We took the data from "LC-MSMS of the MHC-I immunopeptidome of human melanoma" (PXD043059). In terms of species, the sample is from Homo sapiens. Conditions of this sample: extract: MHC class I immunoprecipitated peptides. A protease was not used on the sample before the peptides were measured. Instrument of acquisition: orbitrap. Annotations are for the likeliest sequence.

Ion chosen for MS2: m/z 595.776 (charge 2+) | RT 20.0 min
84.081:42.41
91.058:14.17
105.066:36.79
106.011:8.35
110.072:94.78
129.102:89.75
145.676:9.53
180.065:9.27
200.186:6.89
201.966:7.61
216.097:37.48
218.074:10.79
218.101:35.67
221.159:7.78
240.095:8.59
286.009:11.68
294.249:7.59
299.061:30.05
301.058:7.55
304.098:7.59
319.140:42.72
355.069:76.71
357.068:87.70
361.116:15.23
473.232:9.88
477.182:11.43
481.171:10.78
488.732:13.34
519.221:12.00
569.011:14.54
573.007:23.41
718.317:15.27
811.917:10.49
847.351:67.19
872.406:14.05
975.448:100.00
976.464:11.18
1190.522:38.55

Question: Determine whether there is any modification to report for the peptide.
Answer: Nope.

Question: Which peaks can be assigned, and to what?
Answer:
319.14 → y2
519.22 → y4
718.32 → y6
847.35 → y7
975.45 → y8
216.10 → b2
473.23 → b4
872.41 → b8
84.08 → K-NH3 immonium
110.07 → H immonium

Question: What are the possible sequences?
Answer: SQKEQAAEHY, probability 99%

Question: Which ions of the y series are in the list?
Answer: y2, y4, y6, y7 and y8.

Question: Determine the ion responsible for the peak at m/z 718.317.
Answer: The ion y6 accounts for m/z 718.317: the last 6 residues (QAAEHY), charge 1+.

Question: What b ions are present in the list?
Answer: b2, b4 and b8.